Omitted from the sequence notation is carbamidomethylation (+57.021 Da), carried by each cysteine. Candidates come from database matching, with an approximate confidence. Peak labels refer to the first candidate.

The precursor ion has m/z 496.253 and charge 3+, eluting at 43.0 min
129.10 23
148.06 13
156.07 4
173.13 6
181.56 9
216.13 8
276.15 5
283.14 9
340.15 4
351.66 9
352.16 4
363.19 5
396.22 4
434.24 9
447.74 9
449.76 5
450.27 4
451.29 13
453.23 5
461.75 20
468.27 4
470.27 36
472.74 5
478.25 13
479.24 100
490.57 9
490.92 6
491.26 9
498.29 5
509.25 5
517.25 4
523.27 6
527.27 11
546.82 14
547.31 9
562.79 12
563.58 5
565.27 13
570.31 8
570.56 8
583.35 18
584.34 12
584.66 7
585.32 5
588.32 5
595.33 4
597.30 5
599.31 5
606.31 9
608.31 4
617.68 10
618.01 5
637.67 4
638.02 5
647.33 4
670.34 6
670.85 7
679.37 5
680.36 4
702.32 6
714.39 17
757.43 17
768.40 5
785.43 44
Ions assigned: 148.06 -> y1 +E, 276.15 -> y2 +K, 363.19 -> y3 +S, 565.27 -> y5 +MA, 283.14 -> y5²⁺, 702.32 -> y6 +H, 351.66 -> y6²⁺, 509.25 -> y9²⁺ +LMA, 470.27 -> b4, 583.35 -> b5 +L, 714.39 -> b6 +M, 785.43 -> b7 +A, 461.75 -> b8²⁺ +H, 527.27 -> b9²⁺ +M, 562.79 -> b10²⁺ +A, 606.31 -> b11²⁺ +S, 670.34 -> b12²⁺ +K, 768.40 -> b7-NH3, 453.23 -> b8-NH3²⁺, 597.30 -> b11-H2O²⁺, 757.43 -> a7, 490.57 -> p-NH3³⁺, 670.85 -> b12²⁺ isotope
ID: RVVDLMAHMASKE - firm
PTMs: none
Formula: C62H107N19O19S2
Backbone bonds with an ion: 9 of 12
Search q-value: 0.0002
Source protein: Glyceraldehyde-3-phosphate dehydrogenase (GAPDH, P04406)
Order not fixed by the main ion series: R1-D4

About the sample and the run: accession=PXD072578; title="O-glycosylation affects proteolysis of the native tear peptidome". Source species: Homo sapiens. Experimental condition: material: tear fluid; extract: endogenous peptides (10 kDa filtrate). Digestion enzyme: none used. The measurements used Orbitrap Eclipse as the mass spectrometer and HCD for fragmentation.